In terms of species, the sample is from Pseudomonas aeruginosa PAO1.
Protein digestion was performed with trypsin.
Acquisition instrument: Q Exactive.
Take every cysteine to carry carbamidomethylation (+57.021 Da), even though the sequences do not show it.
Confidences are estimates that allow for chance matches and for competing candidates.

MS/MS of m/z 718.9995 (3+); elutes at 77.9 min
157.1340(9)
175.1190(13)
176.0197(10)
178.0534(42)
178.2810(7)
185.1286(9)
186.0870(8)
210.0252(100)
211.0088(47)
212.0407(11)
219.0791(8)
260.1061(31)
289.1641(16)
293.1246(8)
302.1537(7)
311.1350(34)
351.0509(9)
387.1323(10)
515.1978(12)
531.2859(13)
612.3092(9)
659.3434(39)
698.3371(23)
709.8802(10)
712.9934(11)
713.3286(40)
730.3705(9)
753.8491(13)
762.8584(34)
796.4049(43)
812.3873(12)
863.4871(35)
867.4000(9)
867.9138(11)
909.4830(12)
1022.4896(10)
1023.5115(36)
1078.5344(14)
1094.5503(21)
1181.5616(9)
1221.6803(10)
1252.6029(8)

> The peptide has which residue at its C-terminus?
R = arginine.

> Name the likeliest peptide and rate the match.
QGSMQVEGDEANLHQLENR
Probability: 99%
Runners-up: none

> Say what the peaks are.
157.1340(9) [?]
175.1190(13) [y(1)]
176.0197(10) [?]
178.0534(42) [?]
178.2810(7) [?]
185.1286(9) [?]
186.0870(8) [b(2)]
210.0252(100) [?]
211.0088(47) [?]
212.0407(11) [?]
219.0791(8) [int(SM)]
260.1061(31) [int(MQ)]
289.1641(16) [y(2)]
293.1246(8) [?]
302.1537(7) [?]
311.1350(34) [?]
351.0509(9) [?]
387.1323(10) [b(4)-NH3]
515.1978(12) [b(5)-NH3]
531.2859(13) [y(4)]
612.3092(9) [y(10)++]
659.3434(39) [y(5)]
698.3371(23) [y(12)++]
709.8802(10) [?]
712.9934(11) [precursor-H2O+++]
713.3286(40) [precursor-NH3+++]
730.3705(9) [?]
753.8491(13) [y(13)-H2O++]
762.8584(34) [y(13)++]
796.4049(43) [y(6)]
812.3873(12) [y(14)++]
863.4871(35) [?]
867.4000(9) [y(15)-H2O++]
867.9138(11) [y(15)-NH3++]
909.4830(12) [y(7)]
1022.4896(10) [?]
1023.5115(36) [?]
1078.5344(14) [?]
1094.5503(21) [y(9)]
1181.5616(9) [?]
1221.6803(10) [?]
1252.6029(8) [?]

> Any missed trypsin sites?
None were missed.

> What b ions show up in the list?
b2.